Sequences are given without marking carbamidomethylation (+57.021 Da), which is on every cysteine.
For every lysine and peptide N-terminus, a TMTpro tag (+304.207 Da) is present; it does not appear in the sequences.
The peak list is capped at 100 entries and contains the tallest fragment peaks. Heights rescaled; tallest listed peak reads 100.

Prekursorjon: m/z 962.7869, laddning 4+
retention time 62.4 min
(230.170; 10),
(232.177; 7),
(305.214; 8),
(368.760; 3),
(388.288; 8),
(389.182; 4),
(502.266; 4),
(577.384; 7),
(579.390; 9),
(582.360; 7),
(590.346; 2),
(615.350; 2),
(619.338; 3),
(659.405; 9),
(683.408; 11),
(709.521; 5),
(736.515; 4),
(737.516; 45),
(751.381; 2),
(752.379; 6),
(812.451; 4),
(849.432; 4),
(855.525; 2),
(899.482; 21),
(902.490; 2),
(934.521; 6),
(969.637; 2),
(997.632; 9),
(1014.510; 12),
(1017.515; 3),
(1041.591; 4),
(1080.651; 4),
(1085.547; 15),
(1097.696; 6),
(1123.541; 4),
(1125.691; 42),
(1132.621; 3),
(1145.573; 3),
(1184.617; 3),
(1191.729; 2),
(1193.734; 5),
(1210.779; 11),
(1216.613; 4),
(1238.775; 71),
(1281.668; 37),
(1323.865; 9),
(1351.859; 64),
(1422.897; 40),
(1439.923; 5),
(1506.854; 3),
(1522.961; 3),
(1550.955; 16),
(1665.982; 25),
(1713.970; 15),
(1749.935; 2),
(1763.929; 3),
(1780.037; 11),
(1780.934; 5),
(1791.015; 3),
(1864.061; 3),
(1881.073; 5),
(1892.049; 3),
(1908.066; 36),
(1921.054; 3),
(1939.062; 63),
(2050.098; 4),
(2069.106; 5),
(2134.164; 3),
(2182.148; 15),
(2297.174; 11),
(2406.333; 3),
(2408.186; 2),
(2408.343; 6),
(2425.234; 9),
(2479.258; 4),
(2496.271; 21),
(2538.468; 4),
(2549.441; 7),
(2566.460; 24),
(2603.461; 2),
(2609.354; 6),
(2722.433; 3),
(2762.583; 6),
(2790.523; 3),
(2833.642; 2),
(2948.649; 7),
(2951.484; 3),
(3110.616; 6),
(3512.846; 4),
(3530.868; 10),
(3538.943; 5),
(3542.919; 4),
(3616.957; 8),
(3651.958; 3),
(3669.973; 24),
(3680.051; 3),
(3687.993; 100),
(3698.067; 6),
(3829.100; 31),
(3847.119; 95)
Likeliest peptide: KPYQLIAQDNEPEKPVADSETKM (prob. 0.99)
Modified residues: only the fixed ones | Intensity explained: 44% | Cleavages seen: 18 of 22 | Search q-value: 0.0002 | Source protein: Excitatory amino acid transporter 1 (Slc1a3, P24942) | Residues: 521-543 | Taxon: Rattus norvegicus | Order not fixed by the main ion series: P2-Y3, E11-E13, K22-M23
Fragment assignments: 582.360: y2, 683.408: y3, 812.451: y4, 899.482: y5, 1014.510: y6, 1085.547: y7, 1184.617: y8, 1281.668: y9, 1713.970: y10, 2069.106: y13, 737.516: b1, 997.632: b3, 1125.691: b4, 1238.775: b5, 1351.859: b6, 1422.897: b7, 1550.955: b8, 1665.982: b9, 1780.037: b10, 2479.258: y17-H2O, 1892.049: b11-NH3, 2549.441: b14-H2O, 709.521: a1, 969.637: a3, 1097.696: a4, 1210.779: a5, 1323.865: a6, 1522.961: a8, 389.182: int(PYQ), 502.266: int(PYQL), 615.350: int(PYQLI), 659.405: int(PEK), 855.525: int(PEKPV), 305.214: intact tag

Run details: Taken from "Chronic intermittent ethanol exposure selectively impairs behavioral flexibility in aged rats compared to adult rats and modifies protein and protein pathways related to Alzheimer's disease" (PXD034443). The sample comes from Rattus norvegicus. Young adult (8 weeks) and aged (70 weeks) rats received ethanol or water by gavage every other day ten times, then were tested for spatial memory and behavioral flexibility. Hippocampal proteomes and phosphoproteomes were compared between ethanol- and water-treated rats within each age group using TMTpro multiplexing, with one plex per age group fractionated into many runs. Sample conditions: material: hippocampus; time: aged (70 weeks old at start); tmt mix: ethanol gavage and water gavage rats; fraction: 6. The protein sample was treated with trypsin for digestion. Analysis was carried out on Q Exactive HF.